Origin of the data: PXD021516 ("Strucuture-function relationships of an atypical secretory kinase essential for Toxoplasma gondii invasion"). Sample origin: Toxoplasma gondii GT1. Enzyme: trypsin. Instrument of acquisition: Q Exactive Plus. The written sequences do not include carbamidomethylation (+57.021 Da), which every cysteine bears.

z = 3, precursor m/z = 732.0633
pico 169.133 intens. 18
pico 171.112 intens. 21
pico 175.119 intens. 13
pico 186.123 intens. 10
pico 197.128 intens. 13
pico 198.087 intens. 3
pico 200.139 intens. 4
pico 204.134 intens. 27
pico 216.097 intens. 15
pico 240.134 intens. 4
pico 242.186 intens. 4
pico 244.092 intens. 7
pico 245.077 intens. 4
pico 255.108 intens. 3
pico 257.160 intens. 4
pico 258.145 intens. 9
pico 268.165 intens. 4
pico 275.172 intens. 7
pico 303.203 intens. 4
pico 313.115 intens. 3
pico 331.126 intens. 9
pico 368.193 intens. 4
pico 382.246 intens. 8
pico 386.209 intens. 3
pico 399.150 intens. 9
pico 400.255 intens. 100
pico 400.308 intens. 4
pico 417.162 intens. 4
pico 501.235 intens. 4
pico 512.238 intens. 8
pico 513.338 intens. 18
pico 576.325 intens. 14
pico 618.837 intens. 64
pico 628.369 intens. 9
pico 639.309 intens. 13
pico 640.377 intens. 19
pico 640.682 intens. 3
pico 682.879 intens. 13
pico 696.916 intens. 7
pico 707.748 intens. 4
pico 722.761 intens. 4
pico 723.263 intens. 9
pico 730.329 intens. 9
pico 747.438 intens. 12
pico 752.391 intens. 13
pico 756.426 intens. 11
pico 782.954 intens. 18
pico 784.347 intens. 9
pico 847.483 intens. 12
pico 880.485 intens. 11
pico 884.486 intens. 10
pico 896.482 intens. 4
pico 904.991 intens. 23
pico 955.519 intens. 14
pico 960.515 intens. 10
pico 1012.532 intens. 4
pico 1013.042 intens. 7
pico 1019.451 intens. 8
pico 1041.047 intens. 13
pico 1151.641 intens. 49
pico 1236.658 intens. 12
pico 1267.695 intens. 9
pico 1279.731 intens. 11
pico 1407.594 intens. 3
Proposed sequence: LGSQDEATIKPVAQQDIPVGK
Est. probability: 0.99
Alternatives: n/a
Modified residues: none; Theoretical neutral mass: 2193.1641 Da; Source protein: Rhoptry neck protein RON10 (TGGT1_261750, A0A125YWP1); Species: Toxoplasma gondii; Observed mass: 2193.168 Da; Order not shown by the fragments: P11-V12, G20-K21
Fragment ions:
169.13  internal PV-CO
171.11  b2
186.12  y2-H2O
197.13  internal PV
198.09  internal SQ-H2O
204.13  y2
216.10  internal SQ
240.13  b3-H2O
242.19  internal IK
244.09  internal QD
245.08  internal DE
258.15  b3
268.17  internal PVA
303.20  y3
313.12  internal SQD-H2O
331.13  internal SQD
368.19  b4-H2O
382.25  y4-H2O
386.21  b4
400.26  y4
417.16  internal DEAT
501.24  b5
513.34  y5
576.33  y11 2+
628.37  y6
639.31  internal PVAQQD
640.38  y12 2+
696.92  y13 2+
747.44  y14 2+
756.43  y7
782.95  y15 2+
784.35  b8-H2O
847.48  y16 2+
884.49  y8
896.48  y17-NH3 2+
904.99  y17 2+
955.52  y9
960.52  y18-NH3 2+
1012.53  y19 2+
1013.04  y19 2+ M+1
1041.05  y20 2+
1151.64  y11
1279.73  y12